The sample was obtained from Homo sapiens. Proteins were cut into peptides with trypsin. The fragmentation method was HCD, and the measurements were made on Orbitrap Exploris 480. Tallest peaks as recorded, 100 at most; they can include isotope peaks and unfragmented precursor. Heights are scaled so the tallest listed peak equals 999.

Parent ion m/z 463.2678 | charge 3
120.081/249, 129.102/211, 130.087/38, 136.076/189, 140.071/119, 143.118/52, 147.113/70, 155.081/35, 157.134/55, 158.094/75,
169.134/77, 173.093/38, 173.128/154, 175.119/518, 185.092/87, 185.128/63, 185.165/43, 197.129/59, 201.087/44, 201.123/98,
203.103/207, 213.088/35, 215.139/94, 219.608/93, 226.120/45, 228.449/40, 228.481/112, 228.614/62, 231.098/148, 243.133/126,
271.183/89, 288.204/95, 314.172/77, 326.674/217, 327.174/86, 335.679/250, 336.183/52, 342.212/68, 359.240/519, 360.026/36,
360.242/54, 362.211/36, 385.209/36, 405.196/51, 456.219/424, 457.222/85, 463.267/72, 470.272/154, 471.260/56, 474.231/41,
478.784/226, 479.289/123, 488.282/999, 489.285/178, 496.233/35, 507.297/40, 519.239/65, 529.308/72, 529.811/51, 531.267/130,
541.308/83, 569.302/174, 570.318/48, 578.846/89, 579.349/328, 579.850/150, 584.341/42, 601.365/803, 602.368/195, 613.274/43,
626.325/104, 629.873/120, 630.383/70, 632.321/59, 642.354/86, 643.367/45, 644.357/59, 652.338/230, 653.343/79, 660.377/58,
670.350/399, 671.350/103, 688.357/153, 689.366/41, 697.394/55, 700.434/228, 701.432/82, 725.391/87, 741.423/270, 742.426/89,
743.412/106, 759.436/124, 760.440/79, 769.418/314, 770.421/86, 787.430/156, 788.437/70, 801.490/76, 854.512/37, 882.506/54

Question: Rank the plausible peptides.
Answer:
1. ETSRITVLEALR - 99%

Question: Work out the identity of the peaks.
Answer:
| m/z | ion |
|---|---|
| 157.134 | AL-CO internal |
| 158.094 | y1-NH3+ |
| 173.093 | EA-CO internal |
| 173.128 | TV-CO internal |
| 175.119 | y1+ |
| 185.128 | AL internal |
| 197.129 | IT-H2O internal |
| 201.087 | EA internal |
| 201.123 | TV internal |
| 203.103 | a2+ |
| 213.088 | b2-H2O+ |
| 215.139 | IT internal |
| 228.614 | b4-H2O++ |
| 231.098 | b2+ |
| 243.133 | LE internal |
| 288.204 | y2+ |
| 314.172 | LEA internal |
| 335.679 | b6-H2O++ |
| 336.183 | b6-H2O++ isotope |
| 342.212 | y3-NH3+ |
| 359.240 | y3+ |
| 360.242 | y3+ isotope |
| 385.209 | b7-H2O++ |
| 456.219 | b4-H2O+ |
| 457.222 | b4-H2O+ isotope |
| 463.267 | parent+++ |
| 470.272 | y4-H2O+ |
| 471.260 | y4-NH3+ |
| 474.231 | b4+ |
| 488.282 | y4+ |
| 489.285 | y4+ isotope |
| 569.302 | b5-H2O+ |
| 579.349 | y10++ |
| 579.850 | y10++ isotope |
| 584.341 | y5-NH3+ |
| 601.365 | y5+ |
| 602.368 | y5+ isotope |
| 629.873 | y11++ |
| 670.350 | b6-H2O+ |
| 671.350 | b6-H2O+ isotope |
| 688.357 | b6+ |
| 689.366 | b6+ isotope |
| 700.434 | y6+ |
| 701.432 | y6+ isotope |
| 759.436 | a7+ |
| 760.440 | a7+ isotope |
| 769.418 | b7-H2O+ |
| 770.421 | b7-H2O+ isotope |
| 787.430 | b7+ |
| 788.437 | b7+ isotope |
| 801.490 | y7+ |
| 882.506 | b8-H2O+ |

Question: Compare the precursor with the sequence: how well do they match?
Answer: The theoretical value, m/z 463.2683, yields a relative error of -1.1 ppm.